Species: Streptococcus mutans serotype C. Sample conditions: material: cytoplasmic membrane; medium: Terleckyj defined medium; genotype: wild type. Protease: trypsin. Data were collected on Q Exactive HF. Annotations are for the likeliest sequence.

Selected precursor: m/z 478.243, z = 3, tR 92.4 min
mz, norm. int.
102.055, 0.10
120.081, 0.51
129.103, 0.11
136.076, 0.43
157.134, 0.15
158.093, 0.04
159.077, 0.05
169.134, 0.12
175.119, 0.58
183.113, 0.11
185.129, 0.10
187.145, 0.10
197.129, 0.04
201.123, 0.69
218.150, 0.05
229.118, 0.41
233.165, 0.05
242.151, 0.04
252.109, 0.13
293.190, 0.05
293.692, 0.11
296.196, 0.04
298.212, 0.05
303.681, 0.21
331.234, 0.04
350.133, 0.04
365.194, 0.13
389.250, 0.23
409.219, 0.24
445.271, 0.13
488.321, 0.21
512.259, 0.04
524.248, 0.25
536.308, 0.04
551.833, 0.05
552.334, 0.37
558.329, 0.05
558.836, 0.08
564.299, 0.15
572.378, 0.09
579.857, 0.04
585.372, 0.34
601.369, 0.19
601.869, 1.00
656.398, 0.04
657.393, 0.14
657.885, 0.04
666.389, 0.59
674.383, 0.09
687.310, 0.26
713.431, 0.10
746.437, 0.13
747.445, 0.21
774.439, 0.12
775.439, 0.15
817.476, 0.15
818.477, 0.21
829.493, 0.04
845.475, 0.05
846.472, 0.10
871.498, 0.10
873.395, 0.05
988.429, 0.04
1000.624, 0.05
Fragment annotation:
175.119 → y1 +R
409.219 → y3 +AY
524.248 → y4 +D
687.310 → y5 +Y
988.429 → y8 +DSV
185.129 → b2 +AL
298.212 → b3 +I
158.093 → y1-NH3
157.134 → a2
350.133 → internal FDS
120.081 → immonium F
136.076 → immonium Y
Top hit: ALIFDSVYDAYR
How sure: 99%
Alternatives: none
Modified residues: none; Molecular formula: C67H97N15O20; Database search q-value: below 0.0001; From protein: Elongation factor 4 (lepA, Q8DTF3); Residues: 202-213; Taxon: Streptococcus mutans; Precursor neutral mass: 1431.707 Da; Order not fixed by the main ion series: A1-L2, D5-V7, A10-Y11